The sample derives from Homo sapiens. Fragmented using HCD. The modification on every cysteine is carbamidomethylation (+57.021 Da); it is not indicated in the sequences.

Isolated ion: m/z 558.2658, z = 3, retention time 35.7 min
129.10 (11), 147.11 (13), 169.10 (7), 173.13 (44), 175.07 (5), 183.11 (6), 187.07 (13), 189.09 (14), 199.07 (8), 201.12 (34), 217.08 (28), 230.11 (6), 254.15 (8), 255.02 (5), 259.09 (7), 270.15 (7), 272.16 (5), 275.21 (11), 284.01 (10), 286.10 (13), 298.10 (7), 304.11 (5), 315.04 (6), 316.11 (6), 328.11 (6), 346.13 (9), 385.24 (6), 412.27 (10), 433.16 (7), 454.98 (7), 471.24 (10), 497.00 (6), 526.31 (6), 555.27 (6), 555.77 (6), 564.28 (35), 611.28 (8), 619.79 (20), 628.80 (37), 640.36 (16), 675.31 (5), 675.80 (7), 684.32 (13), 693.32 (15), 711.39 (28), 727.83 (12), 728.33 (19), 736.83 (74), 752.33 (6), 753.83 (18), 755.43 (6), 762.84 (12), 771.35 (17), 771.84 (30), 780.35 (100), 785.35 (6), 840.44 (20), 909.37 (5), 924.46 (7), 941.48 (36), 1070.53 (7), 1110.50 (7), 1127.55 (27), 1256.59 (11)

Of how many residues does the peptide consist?
Residue count: 15.

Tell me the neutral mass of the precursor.
1671.776 Da; that is (m/z − 1.00728) times 3.

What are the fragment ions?
129.10 is y1-H2O; 147.11 is y1; 173.13 is a2; 175.07 is internal-SS; 183.11 is b2-H2O; 187.07 is internal-EG; 189.09 is internal-SE-CO; 199.07 is internal-SE-H2O; 201.12 is b2; 217.08 is internal-SE; 259.09 is internal-EE; 270.15 is b3-H2O; 275.21 is y2; 286.10 is internal-SSE-H2O; 298.10 is internal-EEG-H2O; 304.11 is internal-SSE; 316.11 is internal-EEG; 328.11 is internal-SEE-H2O; 346.13 is internal-SEE; 412.27 is y3; 433.16 is internal-SSEE; 471.24 is y8 2+; 526.31 is y4; 555.27 is y10-H2O 2+; 555.77 is y10-NH3 2+; 564.28 is y10 2+; 619.79 is y11-H2O 2+; 628.80 is y11 2+; 640.36 is y5; 684.32 is y12-H2O 2+; 693.32 is y12 2+; 711.39 is y6; 727.83 is y13-H2O 2+; 728.33 is y13-NH3 2+; 736.83 is y13 2+; 771.35 is y14-H2O 2+; 771.84 is y14-NH3 2+; 780.35 is y14 2+; 840.44 is y7; 924.46 is y8-NH3; 941.48 is y8; 1070.53 is y9; 1127.55 is y10; 1256.59 is y11

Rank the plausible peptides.
ISSEEGETEANNHKK (confident, 99%)

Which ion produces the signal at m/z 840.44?
It is y7 at m/z 840.44: the last 7 residues (EANNHKK), charge 1+.

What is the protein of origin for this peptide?
SUMO-activating enzyme subunit 2 (UBA2, Q9UBT2), residues 491 to 505.

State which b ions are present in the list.
b2.

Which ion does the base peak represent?
m/z 780.35 is assigned as y14 2+, that is, the last 14 residues (SSEEGETEANNHKK), charge 2+.